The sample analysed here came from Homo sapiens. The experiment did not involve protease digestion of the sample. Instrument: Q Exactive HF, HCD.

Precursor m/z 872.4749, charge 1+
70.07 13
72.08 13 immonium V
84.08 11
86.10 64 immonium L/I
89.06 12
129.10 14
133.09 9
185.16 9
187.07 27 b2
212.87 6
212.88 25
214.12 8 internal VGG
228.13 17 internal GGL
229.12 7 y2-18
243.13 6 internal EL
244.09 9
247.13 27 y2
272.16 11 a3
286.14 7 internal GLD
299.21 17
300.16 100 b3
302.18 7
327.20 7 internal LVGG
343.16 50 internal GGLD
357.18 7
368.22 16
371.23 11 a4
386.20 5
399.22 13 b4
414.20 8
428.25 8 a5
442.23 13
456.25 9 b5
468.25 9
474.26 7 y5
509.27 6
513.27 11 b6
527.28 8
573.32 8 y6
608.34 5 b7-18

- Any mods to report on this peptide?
  No, none to report.

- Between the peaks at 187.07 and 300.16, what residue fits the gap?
  Measured gap 113.09 versus residue mass 113.08: a match to leucine or isoleucine (L/I).

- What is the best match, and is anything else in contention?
  #1 GELVGGLDI, probability 0.95

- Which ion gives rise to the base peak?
  Ion: b3. m/z: 300.16. Corresponds to the first 3 residues (GEL), charge 1+.